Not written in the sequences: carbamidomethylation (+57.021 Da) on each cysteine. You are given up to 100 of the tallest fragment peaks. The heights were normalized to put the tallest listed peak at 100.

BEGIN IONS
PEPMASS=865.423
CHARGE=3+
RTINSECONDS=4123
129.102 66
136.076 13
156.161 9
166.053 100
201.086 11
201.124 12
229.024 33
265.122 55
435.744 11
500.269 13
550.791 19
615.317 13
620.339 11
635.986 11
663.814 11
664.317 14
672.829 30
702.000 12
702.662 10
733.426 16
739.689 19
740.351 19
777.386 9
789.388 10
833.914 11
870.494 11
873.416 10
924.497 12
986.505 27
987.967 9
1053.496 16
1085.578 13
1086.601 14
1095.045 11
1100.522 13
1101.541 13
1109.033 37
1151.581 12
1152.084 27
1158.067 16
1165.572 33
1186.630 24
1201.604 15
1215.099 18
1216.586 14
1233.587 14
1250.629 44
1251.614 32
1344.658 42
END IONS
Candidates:
1. KYQLSIHETEDPNDNRYLLVM(ox) - almost certain, 99%
Modified residues: oxidation on M21; Monoisotopic mass: 2593.2483 Da; Matched intensity: 57%; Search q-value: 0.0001; Species: Homo sapiens; Observed mass: 2593.247 Da; Residues whose order the peaks leave open: Y2-S5, P12-D14, N15-L18
Peak annotations: 136.076 (immonium Y), 166.053 (y1+), 201.124 (y2-CH4SO+), 265.122 (y2+), 435.744 (b7++), 500.269 (b8++), 550.791 (b9++), 615.317 (b10++), 620.339 (b5+), 663.814 (b11-H2O++), 664.317 (b11-NH3++), 672.829 (b11++), 733.426 (b6+), 870.494 (b7+), 924.497 (y7+), 987.967 (y16++), 1100.522 (b18-NH3++), 1109.033 (b18++), 1165.572 (b19++), 1186.630 (y10-CH4SO+), 1215.099 (b20++), 1233.587 (y20++), 1250.629 (y10+), 1344.658 (b11+)

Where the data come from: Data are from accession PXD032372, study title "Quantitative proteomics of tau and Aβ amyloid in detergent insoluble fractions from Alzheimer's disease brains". Source species: Homo sapiens. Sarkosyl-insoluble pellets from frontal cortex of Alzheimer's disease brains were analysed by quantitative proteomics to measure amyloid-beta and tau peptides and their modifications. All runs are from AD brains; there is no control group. Recorded for this sample: material: frontal cortex; clinical group: Alzheimer's disease. Digestion: Lys-N. The fragmentation method was HCD, and the measurements were made on Orbitrap Eclipse.